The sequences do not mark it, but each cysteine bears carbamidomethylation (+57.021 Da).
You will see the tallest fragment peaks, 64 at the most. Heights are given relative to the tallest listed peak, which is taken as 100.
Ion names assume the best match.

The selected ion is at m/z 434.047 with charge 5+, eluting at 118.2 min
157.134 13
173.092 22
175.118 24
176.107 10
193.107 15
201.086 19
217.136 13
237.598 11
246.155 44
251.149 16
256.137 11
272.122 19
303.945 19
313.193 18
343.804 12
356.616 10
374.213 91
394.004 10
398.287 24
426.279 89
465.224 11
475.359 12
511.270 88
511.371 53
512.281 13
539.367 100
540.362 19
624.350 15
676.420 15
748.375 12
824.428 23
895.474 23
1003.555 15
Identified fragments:
  539.367 b5
  374.213 y3
  426.279 b4
  511.270 y4
  511.371 a5
  246.155 y2
  398.287 a4
  175.118 y1
  895.474 y8
  824.428 y7
  173.092 int(AE-CO)
  201.086 int(AE)
  272.122 int(AEA)
  313.193 b3
  251.149 int(IH)
  624.350 y5
  676.420 b6
  256.137 y4++
Best candidate: RVGLIHMLTHLAEALHQAR
Confidence in the match: 0.99
Mods: none; Elemental formula: C95H160N32O24S; Intensity explained: 78%; Observed mass: 2165.199 Da; Order not shown by the fragments: R1-G3, M7-L11, E13-A14

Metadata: The sample material stems from Homo sapiens. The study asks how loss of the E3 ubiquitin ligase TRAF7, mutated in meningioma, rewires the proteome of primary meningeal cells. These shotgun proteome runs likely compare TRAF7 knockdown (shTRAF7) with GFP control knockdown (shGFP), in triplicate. Tryptic digests of meningeal cells; about 3 µg peptides on an Ultimate 3000 RSLCnano with in-house C18 column and 140 min gradient, coupled to a Q Exactive HF; data-dependent top-16 acquisition, positive mode, HCD. Recorded for this sample: material: primary meningeal cells; extract: tryptic digest, total proteome. Digestion of the proteins employed trypsin. The measurements were made on Q Exactive HF.